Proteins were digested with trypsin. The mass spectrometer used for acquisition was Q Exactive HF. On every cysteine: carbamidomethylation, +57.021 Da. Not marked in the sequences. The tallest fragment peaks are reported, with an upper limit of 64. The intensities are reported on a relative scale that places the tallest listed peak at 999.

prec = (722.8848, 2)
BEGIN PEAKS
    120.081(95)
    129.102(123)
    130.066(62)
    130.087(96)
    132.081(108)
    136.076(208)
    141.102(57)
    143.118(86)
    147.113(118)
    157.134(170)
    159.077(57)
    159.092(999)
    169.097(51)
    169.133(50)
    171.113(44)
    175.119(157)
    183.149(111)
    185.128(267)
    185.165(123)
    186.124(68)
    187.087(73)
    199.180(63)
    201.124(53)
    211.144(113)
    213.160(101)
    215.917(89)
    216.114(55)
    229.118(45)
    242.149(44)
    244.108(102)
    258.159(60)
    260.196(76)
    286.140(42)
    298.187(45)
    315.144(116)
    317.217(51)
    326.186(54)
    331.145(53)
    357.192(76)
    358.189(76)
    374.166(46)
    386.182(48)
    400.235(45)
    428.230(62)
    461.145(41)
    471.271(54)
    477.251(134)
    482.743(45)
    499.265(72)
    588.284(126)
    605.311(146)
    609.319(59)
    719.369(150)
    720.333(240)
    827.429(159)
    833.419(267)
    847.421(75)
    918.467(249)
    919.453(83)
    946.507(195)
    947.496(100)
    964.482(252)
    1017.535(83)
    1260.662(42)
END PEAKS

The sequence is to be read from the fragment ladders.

In neutral form, the 2+ precursor at m/z 722.8848 has a mass of 1443.755 Da.

y series, read from the C-terminus, starting from water plus a proton (19.018):
y1 147.113: +128.095 = K
y2 260.196: +113.083 = L/I
y3 317.217: +57.021 = G
y4 477.251: +160.034 = C(+57.02)
y5 605.311: +128.060 = Q
y6 720.333: +115.022 = D
y7 833.419: +113.086 = L/I
y8 946.507: +113.088 = L/I
y 1260.662: +314.155 = possibly K + W, or Q + W
From the final y ion to the whole peptide (MH+): 184.10 = possibly P + S

b series | from N-terminus | start H+ (1.007):
b2 185.128: +184.121 = possibly A + L/I
b 499.265: +314.137 = possibly Q + W

These steps get as far as <184.121><314.137>LLDQCGLK, leaving the gaps open. Any L could be I.

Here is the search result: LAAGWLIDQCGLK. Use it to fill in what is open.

184.121 = LA (calculated 184.121)
314.137 = AGW (calculated 314.138)
Calculated mass 1443.754 Da; observed 1443.755 Da.

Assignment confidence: confident
Ion assignments: 129.102 y1-H2O, 130.087 y1-NH3, 143.118 GL-CO internal, 147.113 y1, 157.134 a2, 159.092 imm(W), 171.113 GL internal, 185.128 b2, 216.114 GW-CO internal, 244.108 GW internal, 260.196 y2, 315.144 AGW internal, 317.217 y3, 331.145 CGL internal, 357.192 GWL internal, 386.182 AAGW internal, 428.230 AGWL internal, 461.145 DQCG internal, 471.271 a5, 477.251 y4, 499.265 b5, 588.284 y5-NH3, 605.311 y5, 720.333 y6, 833.419 y7, 946.507 y8, 1260.662 y11
Probably co-isolated: LDVDRVEHWVAQGATVSER, 3+, precursor 723.03. Ions: 175.119 y1, 229.118 b2, 719.369 y7, 827.429 b7, 847.421 y8, 918.467 y9, 964.482 b8, 1017.535 y10